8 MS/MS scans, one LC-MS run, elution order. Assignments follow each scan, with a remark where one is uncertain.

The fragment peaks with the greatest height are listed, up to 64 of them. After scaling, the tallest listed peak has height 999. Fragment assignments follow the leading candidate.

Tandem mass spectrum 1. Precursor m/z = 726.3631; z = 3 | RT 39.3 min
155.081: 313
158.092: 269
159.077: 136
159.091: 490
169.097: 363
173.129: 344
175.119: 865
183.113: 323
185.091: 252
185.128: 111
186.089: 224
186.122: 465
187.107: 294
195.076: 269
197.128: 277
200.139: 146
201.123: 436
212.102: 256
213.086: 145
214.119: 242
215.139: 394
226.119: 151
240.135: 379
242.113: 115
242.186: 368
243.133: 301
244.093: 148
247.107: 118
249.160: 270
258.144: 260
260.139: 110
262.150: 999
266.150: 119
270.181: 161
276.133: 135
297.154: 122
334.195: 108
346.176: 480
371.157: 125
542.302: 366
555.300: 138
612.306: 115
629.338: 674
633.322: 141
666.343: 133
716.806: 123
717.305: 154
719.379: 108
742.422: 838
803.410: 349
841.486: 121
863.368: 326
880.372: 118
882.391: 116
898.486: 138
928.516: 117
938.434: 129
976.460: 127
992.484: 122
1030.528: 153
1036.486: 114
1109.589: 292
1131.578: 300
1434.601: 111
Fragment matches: no assignments
Proposed peptide: not identified

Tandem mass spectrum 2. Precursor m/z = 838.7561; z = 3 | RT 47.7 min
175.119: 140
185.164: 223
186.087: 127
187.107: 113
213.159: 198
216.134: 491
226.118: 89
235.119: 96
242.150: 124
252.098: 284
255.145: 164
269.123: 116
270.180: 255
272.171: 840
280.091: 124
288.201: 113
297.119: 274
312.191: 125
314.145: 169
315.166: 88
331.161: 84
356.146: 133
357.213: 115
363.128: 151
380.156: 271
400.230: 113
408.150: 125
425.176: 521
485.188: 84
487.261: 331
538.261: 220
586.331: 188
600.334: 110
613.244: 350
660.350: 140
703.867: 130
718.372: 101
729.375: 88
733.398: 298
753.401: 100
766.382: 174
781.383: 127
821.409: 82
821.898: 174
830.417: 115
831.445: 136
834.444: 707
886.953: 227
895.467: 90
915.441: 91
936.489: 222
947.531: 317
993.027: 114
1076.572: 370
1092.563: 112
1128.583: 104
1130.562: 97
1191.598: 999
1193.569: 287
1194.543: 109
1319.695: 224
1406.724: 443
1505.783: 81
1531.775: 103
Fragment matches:
175.119 → y1+
1191.598 → y10+
821.898 → y14++
297.119 → b4-H2O+
830.417 → b16-NH3++
Proposed peptide: EGGATLARLQHDASRLDFSPDVR with an M+3 precursor
ID confidence: 0.25
Other candidates: TPEDPEETQPLLGPPGGSAPRGRR (prob. 0.20); EGGATLARLQ(+0.98)HDASRLDFSPDVR with an M+2 precursor (prob. 0.10); anything else (prob. 0.45)

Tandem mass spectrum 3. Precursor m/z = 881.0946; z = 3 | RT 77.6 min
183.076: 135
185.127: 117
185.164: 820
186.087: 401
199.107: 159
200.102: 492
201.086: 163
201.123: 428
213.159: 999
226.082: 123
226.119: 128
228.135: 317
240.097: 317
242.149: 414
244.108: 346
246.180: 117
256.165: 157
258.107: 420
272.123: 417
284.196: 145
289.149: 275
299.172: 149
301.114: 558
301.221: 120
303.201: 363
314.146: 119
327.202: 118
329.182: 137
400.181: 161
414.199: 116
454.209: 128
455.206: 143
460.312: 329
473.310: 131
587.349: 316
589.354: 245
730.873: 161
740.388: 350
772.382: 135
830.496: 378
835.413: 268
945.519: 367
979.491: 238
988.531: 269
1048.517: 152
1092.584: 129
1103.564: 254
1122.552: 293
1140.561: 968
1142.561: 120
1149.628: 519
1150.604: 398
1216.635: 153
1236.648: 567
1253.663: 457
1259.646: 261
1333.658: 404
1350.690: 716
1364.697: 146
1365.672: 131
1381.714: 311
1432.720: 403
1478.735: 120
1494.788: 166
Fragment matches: no assignments
Proposed peptide: no reliable match

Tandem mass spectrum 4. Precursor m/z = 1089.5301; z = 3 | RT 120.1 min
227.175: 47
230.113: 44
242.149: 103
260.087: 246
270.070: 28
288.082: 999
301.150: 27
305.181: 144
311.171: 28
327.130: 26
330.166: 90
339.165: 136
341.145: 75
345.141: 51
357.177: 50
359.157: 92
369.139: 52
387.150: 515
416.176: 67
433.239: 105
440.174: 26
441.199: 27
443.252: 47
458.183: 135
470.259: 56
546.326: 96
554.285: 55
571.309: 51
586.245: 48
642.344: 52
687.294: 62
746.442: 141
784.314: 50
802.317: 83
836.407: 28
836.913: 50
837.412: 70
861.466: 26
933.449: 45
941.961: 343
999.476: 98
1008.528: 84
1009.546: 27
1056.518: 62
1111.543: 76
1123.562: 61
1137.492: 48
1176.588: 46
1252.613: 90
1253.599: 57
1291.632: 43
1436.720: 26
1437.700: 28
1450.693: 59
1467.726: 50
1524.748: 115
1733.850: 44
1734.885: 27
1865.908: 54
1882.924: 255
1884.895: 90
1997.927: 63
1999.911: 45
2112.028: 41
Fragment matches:
305.181 → y3+
433.239 → y4+
546.326 → y5+
746.442 → y7+
861.466 → y8+
1008.528 → y9+
1123.562 → y10+
1252.613 → y11+
1467.726 → y13+
1524.748 → y14+
836.407 → y15++
1882.924 → y17+
941.961 → y17++
1997.927 → y18+
999.476 → y18++
1176.588 → y21++
288.082 → b2+
387.150 → b3+
458.183 → b4+
586.245 → b5+
687.294 → b6+
802.317 → b7+
1450.693 → y13-NH3+
1865.908 → y17-NH3+
933.449 → y17-NH3++
1111.543 → y20-NH3++
270.070 → b2-H2O+
369.139 → b3-H2O+
440.174 → b4-H2O+
784.314 → b7-H2O+
260.087 → a2+
359.157 → a3+
227.175 → internal LL
230.113 → internal QT
242.149 → internal LQ
301.150 → internal AQT
327.130 → internal DPN
330.166 → internal TDL
345.141 → internal QTD
357.177 → internal QID
416.176 → internal AQTD
443.252 → internal TDLL
470.259 → internal DLLQ
836.913 → y15++ isotope
837.412 → y15++ 2nd isotope
Proposed peptide: (+57.02)-DDVAQTDLLQIDPNFGSKEDFDSLLQSAK
ID confidence: 0.75
Other candidates: anything else (prob. 0.25)

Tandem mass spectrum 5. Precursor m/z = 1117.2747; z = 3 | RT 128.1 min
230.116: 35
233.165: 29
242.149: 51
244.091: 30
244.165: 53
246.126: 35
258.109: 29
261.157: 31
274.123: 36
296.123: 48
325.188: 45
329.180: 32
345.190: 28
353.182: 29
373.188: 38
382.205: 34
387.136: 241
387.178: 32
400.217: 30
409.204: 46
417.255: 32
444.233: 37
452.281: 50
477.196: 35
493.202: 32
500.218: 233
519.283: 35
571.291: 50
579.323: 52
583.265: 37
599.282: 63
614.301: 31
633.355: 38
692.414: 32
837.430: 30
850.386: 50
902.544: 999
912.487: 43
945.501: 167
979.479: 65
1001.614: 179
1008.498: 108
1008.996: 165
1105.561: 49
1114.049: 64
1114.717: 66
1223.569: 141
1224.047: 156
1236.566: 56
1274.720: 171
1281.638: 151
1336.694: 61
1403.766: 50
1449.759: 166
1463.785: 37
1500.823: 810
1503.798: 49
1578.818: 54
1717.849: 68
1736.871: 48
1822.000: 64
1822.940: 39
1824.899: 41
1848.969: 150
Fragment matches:
579.323 → y4+
692.414 → y5+
902.544 → y7+
1001.614 → y8+
1114.717 → y9+
1274.720 → y10+
1403.766 → y11+
1500.823 → y12+
979.479 → b9+
1336.694 → b12+
1449.759 → b13+
1848.969 → b17+
1578.818 → b28-H2O++
233.165 → internal FL-CO
242.149 → internal LQ
246.126 → internal C(+57.02)L-CO
258.109 → internal QE
261.157 → internal FL
274.123 → internal C(+57.02)L
373.188 → internal C(+57.02)LV
387.136 → internal PEC(+57.02)
400.217 → internal LQTG
500.218 → internal LPEC(+57.02)
599.282 → internal PEC(+57.02)LV
Proposed peptide: ATAQELLDHPFLLQTGLPEC(+57.02)LVPLIQLYR with an M+1 precursor
ID confidence: 0.80
Other candidates: ATAQELLDHPFLLQ(+0.98)TGLPEC(+57.02)LVPLIQLYR (prob. 0.05)
Either deamidation, or the instrument picked a heavier isotope.

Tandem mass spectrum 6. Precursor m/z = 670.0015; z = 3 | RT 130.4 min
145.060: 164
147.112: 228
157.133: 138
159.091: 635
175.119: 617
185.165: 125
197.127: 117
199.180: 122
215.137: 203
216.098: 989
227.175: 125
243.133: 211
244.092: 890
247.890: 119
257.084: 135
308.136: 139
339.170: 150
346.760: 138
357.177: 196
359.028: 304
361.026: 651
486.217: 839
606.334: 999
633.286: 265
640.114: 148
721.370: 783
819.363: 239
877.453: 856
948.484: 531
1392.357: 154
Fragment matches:
175.119 → y1+
606.334 → y5+
721.370 → y6+
877.453 → y8+
948.484 → y9+
244.092 → b2+
357.177 → b3+
486.217 → b4+
633.286 → b5+
819.363 → b6+
339.170 → b3-H2O+
145.060 → a1+
216.098 → a2+
215.137 → internal LE-CO
243.133 → internal LE
159.091 → imm(W)
Proposed peptide: (+57.02)-DALEFWLQAGVDGFQVR
ID confidence: 0.70
Other candidates: anything else (prob. 0.30)

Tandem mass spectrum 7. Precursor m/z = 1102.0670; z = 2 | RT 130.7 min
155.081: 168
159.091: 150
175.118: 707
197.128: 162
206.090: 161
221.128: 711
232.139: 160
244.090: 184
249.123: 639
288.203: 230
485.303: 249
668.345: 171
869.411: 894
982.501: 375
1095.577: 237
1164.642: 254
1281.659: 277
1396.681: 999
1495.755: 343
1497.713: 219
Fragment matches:
175.118 → y1+
869.411 → y8+
982.501 → y9+
1095.577 → y10+
1281.659 → y11+
1396.681 → y12+
1495.755 → y13+
249.123 → b2+
221.128 → a2+
159.091 → imm(W)
Proposed peptide: TFLGSSLVDWLISNSFTASR with an M+2 precursor
ID confidence: 0.90

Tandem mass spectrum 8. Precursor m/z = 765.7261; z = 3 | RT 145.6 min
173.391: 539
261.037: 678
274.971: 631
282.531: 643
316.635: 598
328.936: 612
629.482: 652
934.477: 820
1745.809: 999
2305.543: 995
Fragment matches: no assignments
Proposed peptide: none found

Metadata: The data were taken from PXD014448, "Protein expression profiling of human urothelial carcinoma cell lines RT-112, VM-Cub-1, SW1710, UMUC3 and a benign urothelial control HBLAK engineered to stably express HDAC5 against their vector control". Species sampled: Homo sapiens. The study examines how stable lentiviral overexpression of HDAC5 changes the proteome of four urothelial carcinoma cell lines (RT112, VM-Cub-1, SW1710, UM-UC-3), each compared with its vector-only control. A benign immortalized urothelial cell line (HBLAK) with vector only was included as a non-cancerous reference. Experimental condition: strain: VM-CUB-1; material: cultured cells; genotype: empty vector control; health: urothelial carcinoma; medium: DMEM GlutaMAX with 10% fetal calf serum. The digest was prepared with trypsin. The peptide ions were fragmented by HCD; the mass spectrometer was Q Exactive.